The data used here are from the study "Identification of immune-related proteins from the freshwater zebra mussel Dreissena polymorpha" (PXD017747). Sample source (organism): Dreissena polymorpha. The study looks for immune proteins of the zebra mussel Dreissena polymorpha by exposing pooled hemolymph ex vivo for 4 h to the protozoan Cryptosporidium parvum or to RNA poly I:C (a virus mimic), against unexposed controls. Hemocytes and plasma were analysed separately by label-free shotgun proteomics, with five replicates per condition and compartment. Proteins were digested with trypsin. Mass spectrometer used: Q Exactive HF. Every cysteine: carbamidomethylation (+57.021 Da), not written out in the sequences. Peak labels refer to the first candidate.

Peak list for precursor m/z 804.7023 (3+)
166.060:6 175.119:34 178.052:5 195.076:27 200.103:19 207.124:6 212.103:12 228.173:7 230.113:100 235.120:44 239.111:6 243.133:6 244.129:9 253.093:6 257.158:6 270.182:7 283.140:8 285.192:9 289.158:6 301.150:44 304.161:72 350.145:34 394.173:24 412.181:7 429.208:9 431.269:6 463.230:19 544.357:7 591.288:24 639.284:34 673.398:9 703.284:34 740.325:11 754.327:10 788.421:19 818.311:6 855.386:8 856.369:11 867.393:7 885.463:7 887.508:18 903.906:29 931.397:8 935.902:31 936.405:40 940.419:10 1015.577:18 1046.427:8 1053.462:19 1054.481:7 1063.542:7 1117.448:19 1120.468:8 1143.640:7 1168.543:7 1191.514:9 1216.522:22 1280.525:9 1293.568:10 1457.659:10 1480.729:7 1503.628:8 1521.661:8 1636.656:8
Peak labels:
175.119: y1 +R
304.161: y2 +E
703.284: y5 +HM[Oxidation]D
818.311: y6 +D
931.397: y7 +I
1046.427: y8 +D
1117.448: y9 +A
1280.525: y10 +Y
1521.661: y12 +IQ
935.902: y15^2 +PHD
230.113: b2 +TQ
301.150: b3 +A
429.208: b5 +AG
639.284: y5-CH4SO
867.393: y7-CH4SO
1053.462: y9-CH4SO
1216.522: y10-CH4SO
1457.659: y12-CH4SO
903.906: y15-CH4SO^2
212.103: b2-H2O
283.140: b3-H2O
412.181: b5-NH3
200.103: int(AAG)
350.145: int(PHD)
463.230: int(IPHD)
591.288: int(PHDIQ)
936.405: y15^2+i
Best candidate: TQAAGIPHDIQYADIDHM[Oxidation]DER
Chance of being right: 0.99
Also possible: none
Elemental formula: C101H154N30O37S
Precursor mass error: +1.6 ppm
Share of listed intensity explained: 63%
Taxon: Dreissena polymorpha
Neutral mass: 2411.085 Da
Stretches of unproven order: T1-Q2, A4-G5, P7-D9, I10-Q11, H17-D19